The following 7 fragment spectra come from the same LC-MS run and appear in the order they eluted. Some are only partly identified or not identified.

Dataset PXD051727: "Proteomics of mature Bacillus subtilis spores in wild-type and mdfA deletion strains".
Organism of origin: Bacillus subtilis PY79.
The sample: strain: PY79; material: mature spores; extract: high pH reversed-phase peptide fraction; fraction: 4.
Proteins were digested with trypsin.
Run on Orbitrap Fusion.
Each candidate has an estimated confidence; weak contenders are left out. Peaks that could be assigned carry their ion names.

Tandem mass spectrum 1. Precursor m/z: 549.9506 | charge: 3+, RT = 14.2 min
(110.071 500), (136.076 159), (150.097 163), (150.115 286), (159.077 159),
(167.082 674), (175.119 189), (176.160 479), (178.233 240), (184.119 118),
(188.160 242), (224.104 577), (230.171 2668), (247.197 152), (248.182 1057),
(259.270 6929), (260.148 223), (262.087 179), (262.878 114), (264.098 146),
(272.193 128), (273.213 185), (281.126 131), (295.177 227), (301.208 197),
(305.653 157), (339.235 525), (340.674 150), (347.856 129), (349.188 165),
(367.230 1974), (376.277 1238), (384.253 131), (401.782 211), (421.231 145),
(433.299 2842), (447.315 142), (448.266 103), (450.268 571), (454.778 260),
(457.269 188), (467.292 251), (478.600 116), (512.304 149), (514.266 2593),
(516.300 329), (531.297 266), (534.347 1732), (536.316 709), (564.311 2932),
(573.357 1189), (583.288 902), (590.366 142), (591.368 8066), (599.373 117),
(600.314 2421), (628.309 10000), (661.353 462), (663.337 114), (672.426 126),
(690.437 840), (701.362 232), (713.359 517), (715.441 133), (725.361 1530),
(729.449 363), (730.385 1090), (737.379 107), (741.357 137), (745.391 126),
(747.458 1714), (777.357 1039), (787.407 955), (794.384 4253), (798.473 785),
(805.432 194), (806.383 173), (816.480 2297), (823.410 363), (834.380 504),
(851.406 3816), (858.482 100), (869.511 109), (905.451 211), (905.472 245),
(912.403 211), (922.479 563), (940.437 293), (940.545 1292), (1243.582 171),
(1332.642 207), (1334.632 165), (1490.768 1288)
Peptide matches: unknown

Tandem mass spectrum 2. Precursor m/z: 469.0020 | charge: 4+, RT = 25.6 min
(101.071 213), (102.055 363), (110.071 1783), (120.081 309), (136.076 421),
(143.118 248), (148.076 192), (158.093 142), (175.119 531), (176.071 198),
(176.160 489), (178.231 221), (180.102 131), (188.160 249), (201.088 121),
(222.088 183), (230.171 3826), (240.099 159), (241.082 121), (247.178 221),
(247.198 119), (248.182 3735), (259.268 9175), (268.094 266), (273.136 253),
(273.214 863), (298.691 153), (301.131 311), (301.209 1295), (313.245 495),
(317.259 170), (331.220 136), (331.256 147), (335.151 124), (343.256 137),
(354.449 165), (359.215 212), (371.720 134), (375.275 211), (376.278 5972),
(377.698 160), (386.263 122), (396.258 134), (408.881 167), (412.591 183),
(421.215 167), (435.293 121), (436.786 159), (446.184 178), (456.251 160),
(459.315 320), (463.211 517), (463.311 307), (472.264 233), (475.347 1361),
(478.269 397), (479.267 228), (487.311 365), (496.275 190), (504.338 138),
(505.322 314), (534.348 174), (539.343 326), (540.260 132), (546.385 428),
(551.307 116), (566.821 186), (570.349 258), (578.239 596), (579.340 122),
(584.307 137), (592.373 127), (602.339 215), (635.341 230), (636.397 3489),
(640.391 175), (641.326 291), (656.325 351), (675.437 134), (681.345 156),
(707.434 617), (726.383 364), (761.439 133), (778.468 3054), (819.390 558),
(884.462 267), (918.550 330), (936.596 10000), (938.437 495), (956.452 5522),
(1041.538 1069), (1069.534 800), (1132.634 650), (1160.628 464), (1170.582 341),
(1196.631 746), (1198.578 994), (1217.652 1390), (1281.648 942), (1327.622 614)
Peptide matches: unidentified

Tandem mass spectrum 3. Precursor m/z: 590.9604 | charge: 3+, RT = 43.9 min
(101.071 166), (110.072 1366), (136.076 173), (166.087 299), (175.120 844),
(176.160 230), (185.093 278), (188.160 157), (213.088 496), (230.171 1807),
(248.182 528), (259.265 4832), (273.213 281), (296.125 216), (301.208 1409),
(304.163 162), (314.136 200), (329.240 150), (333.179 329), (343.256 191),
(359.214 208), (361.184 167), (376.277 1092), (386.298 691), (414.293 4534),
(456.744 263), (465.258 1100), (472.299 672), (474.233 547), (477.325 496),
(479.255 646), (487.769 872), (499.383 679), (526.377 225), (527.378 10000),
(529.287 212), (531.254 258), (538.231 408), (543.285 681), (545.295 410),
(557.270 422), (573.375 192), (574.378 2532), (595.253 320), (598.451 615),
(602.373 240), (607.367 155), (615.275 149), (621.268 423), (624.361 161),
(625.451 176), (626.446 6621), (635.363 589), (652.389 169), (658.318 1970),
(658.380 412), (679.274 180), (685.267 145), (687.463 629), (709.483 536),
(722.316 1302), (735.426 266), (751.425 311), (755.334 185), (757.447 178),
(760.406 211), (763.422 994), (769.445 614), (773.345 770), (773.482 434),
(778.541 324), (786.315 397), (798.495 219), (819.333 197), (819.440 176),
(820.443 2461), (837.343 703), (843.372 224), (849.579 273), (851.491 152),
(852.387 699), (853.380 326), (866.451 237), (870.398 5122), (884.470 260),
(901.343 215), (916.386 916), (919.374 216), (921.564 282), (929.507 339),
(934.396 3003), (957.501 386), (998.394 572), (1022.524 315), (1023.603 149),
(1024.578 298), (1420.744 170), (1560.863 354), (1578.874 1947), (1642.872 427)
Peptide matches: no peptide assigned
Part of the spectrum fits: [TMT6plex]-LEYQGHQLPTK[TMT6plex] [z=3] - 376.28 -> y1 | 472.30 -> b2 | 477.33 -> y2 | 574.38 -> y3 | 635.36 -> b3 | 687.46 -> y4 | 763.42 -> b4 | 820.44 -> b5 | 957.50 -> b6

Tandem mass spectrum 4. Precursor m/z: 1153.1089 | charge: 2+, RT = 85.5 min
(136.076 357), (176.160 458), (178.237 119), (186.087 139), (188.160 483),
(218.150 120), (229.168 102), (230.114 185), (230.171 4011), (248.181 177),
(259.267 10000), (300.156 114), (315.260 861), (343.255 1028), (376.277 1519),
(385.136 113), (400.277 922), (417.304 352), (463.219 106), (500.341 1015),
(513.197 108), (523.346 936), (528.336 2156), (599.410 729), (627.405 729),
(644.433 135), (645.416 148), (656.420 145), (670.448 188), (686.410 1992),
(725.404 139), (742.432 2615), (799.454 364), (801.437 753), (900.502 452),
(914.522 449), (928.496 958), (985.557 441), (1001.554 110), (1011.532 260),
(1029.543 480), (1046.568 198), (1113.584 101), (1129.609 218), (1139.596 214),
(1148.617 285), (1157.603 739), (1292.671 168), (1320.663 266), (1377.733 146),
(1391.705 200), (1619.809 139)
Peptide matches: unidentified

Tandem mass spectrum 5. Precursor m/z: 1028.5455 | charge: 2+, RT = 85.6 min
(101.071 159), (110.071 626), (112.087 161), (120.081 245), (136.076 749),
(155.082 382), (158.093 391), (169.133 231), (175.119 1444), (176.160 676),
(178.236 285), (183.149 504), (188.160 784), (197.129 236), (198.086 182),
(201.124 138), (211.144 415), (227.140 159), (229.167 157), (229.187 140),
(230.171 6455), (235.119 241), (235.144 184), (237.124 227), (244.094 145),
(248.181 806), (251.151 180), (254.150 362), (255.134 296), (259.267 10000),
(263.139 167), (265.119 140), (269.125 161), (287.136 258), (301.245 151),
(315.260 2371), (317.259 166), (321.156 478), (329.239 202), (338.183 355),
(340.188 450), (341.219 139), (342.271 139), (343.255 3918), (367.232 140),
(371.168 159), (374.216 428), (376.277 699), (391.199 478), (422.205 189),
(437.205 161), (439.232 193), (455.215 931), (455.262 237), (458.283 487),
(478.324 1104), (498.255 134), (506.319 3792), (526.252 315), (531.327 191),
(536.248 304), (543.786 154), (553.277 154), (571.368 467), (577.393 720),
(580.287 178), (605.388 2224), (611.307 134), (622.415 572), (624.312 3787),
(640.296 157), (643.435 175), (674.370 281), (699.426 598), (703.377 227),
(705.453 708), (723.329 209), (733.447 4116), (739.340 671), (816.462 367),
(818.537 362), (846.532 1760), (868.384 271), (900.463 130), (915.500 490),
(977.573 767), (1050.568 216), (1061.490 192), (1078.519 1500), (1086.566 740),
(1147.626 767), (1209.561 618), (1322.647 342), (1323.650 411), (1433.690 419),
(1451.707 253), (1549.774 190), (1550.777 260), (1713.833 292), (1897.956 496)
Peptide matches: not identified

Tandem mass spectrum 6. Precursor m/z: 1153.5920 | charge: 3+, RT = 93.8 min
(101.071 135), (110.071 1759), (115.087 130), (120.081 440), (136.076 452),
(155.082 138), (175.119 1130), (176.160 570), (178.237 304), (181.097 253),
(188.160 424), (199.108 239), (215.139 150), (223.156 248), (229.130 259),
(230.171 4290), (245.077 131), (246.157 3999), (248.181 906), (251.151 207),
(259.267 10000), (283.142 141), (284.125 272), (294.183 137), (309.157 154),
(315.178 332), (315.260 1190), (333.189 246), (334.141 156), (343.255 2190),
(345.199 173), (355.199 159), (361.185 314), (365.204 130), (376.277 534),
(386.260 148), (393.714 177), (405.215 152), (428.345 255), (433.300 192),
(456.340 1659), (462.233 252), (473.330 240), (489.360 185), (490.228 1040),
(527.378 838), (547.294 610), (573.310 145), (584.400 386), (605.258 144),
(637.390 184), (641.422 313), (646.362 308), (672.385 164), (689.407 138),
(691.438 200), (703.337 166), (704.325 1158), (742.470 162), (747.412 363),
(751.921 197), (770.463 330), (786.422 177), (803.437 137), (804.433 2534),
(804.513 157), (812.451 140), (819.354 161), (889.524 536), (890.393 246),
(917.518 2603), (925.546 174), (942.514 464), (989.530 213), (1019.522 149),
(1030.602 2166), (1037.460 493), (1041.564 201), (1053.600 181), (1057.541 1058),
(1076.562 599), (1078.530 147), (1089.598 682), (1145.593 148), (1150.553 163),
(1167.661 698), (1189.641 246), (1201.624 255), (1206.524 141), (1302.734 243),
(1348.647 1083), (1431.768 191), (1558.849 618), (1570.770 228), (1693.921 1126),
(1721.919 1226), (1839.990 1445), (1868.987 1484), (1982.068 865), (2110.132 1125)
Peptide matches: unassigned

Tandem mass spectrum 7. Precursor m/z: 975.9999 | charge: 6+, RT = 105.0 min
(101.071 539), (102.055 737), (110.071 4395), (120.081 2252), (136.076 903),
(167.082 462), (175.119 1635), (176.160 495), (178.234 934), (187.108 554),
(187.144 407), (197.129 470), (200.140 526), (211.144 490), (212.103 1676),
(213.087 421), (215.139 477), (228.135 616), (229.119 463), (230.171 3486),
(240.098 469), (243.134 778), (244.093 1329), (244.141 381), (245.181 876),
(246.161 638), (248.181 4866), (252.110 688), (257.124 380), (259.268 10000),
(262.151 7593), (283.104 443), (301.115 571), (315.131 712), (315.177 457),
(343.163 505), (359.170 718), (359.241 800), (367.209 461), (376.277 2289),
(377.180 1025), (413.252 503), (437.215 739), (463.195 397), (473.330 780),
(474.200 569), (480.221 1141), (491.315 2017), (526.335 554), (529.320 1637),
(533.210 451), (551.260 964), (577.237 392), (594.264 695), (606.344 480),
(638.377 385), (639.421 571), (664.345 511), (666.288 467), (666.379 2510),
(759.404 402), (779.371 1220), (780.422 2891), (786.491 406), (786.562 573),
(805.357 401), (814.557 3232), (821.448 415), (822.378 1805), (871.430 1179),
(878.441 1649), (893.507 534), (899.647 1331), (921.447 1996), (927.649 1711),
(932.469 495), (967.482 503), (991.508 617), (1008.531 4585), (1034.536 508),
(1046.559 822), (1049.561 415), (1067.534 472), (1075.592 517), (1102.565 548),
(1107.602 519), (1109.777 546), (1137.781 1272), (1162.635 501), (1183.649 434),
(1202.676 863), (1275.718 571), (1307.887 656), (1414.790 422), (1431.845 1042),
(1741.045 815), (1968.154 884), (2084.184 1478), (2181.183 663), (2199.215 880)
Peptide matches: no peptide assigned